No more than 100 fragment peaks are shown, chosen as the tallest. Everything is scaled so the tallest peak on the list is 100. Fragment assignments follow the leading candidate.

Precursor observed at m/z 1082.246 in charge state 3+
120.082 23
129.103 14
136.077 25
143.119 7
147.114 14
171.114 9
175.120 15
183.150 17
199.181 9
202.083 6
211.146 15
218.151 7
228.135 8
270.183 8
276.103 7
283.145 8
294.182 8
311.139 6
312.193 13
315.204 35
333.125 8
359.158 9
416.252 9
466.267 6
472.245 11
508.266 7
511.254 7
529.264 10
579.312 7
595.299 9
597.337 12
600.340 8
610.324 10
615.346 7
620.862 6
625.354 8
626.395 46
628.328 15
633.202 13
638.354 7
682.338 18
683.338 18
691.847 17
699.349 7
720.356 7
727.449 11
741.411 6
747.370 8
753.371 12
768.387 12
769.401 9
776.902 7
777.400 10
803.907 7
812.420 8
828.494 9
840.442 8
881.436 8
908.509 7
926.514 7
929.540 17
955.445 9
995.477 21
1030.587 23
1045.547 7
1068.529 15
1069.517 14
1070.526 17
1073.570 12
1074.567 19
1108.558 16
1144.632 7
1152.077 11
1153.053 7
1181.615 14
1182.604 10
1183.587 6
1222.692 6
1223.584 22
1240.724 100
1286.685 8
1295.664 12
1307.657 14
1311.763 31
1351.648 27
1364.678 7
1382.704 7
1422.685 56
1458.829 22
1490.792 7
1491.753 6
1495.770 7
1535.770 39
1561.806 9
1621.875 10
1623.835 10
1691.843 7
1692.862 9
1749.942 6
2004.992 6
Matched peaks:
  147.114 y(1)
  218.151 y(2)
  315.204 y(3)
  416.252 y(4)
  626.395 y(6)
  727.449 y(7)
  828.494 y(8)
  929.540 y(9)
  1030.587 y(10)
  1240.724 y(12)
  620.862 y(12)^2+
  1311.763 y(13)
  1458.829 y(14)
  1621.875 y(15)
  1749.942 y(17)
  625.354 b(5)
  769.401 b(7)
  840.442 b(8)
  1068.529 b(11)
  1181.615 b(12)
  1295.664 b(13)
  1382.704 b(14)
  691.847 b(14)^2+
  1495.770 b(15)
  776.902 b(16)^2+
  1623.835 b(17)
  812.420 b(17)^2+
  2004.992 b(20)
  129.103 y(1)-H2O
  1222.692 y(12)-H2O
  1364.678 b(14)-H2O
  683.338 b(14)-NH3^2+
  1535.770 b(16)-NH3
  768.387 b(16)-NH3^2+
  803.907 b(17)-NH3^2+
  199.181 a(2)
  741.411 a(7)
  143.119 internal IG-CO
  171.114 internal IG
  183.150 internal PL-CO
  202.083 internal NS
  211.146 internal PL
  228.135 internal NL
  283.145 internal YF-CO
  294.182 internal PLT-H2O
  311.139 internal YF
  312.193 internal PLT
  120.082 imm F
  136.077 imm Y
  777.400 b(16)^2+ isotope
Potential peptides:
* IIGFH[Carbamidomethyl]GSAGGNLNSLGAYFAPLTTTTPLTPAK 0.60
* [Carbamidomethyl]-IIGFHGSAGGNLNSLGAYFAPLTTTTPLTPAK 0.25
The fragments leave the site open.
Observed mass: 3243.716 Da

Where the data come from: Sample source (organism): Arabidopsis thaliana. For digestion, trypsin was used. Mass spectrometer: Q Exactive.